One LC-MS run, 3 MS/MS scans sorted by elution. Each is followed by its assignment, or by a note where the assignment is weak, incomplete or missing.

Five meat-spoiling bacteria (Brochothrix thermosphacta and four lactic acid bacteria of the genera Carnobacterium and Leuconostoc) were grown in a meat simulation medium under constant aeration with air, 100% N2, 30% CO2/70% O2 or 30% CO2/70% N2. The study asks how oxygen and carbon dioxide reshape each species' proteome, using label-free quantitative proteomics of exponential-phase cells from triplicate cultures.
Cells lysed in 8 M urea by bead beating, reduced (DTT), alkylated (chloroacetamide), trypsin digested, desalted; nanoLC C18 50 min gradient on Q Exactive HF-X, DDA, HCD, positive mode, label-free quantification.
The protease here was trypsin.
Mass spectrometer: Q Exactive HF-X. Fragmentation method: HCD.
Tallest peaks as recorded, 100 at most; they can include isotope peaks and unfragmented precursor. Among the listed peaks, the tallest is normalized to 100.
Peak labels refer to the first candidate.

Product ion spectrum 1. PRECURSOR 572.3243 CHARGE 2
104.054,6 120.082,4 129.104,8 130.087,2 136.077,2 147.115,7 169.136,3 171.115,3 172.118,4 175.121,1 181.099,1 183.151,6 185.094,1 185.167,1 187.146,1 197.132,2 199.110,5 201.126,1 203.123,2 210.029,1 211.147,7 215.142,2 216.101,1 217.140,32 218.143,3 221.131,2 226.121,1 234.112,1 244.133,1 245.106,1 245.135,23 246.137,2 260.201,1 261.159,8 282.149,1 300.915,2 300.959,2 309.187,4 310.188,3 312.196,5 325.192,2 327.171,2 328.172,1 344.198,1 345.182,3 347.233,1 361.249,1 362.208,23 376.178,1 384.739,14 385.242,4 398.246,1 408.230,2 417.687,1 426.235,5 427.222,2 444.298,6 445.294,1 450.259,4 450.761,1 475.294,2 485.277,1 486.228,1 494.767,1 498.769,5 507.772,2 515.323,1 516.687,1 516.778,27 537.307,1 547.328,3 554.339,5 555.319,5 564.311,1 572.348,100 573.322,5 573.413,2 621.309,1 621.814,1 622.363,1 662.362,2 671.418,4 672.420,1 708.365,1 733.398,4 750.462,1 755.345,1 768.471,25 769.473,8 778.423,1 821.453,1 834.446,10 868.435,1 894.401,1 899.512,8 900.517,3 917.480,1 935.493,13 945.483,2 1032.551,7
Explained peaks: 104.054 immonium M, 129.104 y1-H2O, 130.087 y1-NH3, 147.115 y1, 217.140 a2, 218.143 a2 13C, 226.121 internal GAP, 245.135 b2, 246.137 b2 13C, 325.192 internal PVGA, 327.171 internal GAPT, 328.172 internal MPV, 347.233 y3, 376.178 b3, 384.739 y8^2+, 385.242 y8^2+ 13C, 450.259 y9^2+, 450.761 y9^2+ 13C, 515.323 y5, 554.339 y6-H2O, 555.319 y6-NH3, 671.418 y7, 672.420 y7 13C, 750.462 y8-H2O, 768.471 y8, 769.473 y8 13C, 899.512 y9, 900.517 y9 13C
Candidates, best first:
* MIMPVGAPTVK, confident, 99%
Intensity explained: 35% | Measured neutral mass: 1142.634 Da

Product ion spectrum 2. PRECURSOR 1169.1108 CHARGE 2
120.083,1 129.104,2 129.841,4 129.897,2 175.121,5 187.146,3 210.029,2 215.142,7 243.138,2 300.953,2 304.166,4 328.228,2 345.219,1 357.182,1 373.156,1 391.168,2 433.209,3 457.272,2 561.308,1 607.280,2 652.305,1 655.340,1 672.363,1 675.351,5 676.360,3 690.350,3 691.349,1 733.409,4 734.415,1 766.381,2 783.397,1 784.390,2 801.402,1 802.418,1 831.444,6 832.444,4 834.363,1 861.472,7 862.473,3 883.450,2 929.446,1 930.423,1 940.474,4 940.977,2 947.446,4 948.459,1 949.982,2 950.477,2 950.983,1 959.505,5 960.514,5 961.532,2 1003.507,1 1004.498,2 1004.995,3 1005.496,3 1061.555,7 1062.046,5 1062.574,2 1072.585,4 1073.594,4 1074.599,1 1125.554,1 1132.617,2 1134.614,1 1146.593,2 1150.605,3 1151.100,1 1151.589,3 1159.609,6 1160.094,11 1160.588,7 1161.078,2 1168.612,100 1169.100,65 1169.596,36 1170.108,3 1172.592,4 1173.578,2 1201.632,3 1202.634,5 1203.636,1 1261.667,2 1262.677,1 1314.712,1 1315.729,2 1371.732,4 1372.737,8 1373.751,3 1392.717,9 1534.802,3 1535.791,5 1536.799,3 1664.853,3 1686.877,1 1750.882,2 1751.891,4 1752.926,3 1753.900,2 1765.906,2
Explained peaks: 175.121 y1, 187.146 a2, 215.142 b2, 304.166 y2, 328.228 b3, 357.182 internal LEN, 433.209 y3, 457.272 b4, 561.308 y4, 655.340 b6-NH3, 672.363 b6, 675.351 y5, 676.360 y5 13C, 783.397 b7-H2O, 784.390 b7-NH3, 801.402 b7, 831.444 y7, 832.444 y7 13C, 947.446 b8-NH3, 959.505 y8, 960.514 y8 13C, 1004.498 y17^2+, 1004.995 y17^2+ 13C, 1005.496 y17^2+ 13C2, 1072.585 y9, 1073.594 y9 13C, 1074.599 y9 13C2, 1201.632 y10, 1202.634 y10 13C, 1203.636 y10 13C2, 1314.712 y11, 1371.732 y12, 1372.737 y12 13C, 1373.751 y12 13C2, 1534.802 y13
Candidates, best first:
* TLLENTEYGLEIQGVNKEER via the M+2 peak, confident, 99%
Intensity explained: 23% | Measured neutral mass: 2336.207 Da (M+2 peak)

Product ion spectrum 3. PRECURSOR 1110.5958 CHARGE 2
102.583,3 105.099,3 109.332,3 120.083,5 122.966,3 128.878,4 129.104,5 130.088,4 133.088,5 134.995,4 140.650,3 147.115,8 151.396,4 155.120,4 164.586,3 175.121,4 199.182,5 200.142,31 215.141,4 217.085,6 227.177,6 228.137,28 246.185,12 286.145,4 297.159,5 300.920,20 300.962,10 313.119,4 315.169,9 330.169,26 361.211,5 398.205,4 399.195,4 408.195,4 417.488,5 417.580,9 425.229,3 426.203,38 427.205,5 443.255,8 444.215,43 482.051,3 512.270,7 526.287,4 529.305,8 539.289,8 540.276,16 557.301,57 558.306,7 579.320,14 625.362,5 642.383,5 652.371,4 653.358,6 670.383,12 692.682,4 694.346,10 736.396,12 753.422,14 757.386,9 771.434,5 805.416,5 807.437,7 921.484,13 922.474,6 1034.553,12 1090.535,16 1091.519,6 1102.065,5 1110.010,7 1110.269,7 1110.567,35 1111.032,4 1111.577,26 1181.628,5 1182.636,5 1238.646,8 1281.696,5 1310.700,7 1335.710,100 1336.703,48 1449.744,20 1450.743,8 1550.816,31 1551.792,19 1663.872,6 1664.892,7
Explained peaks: 120.083 immonium F, 129.104 y1-H2O, 130.088 y1-NH3, 147.115 y1, 199.182 internal LI-CO, 200.142 a2, 215.141 internal IT, 217.085 internal SE, 227.177 internal LI, 228.137 b2, 246.185 y2, 286.145 internal ADV, 297.159 b3-H2O, 315.169 b3, 330.169 internal ISE, 361.211 y3, 426.203 b4-H2O, 427.205 b4-H2O 13C, 443.255 internal ISEL, 444.215 b4, 529.305 a5, 539.289 b5-H2O, 557.301 b5, 558.306 b5 13C, 579.320 y5, 652.371 b6-H2O, 670.383 b6, 694.346 y6, 753.422 b7-H2O, 771.434 b7, 807.437 y7, 921.484 y8, 1034.553 y9, 1102.065 prec-NH3^2+, 1181.628 y10, 1182.636 y10 13C, 1238.646 y11, 1281.696 b12-H2O, 1335.710 y12, 1336.703 y12 13C, 1449.744 y13, 1450.743 y13 13C, 1550.816 y14, 1663.872 y15
Candidates, best first:
* (+57.02)-GISELITNPGFINLDFADVK, possible, 55%
Measured neutral mass: 2219.177 Da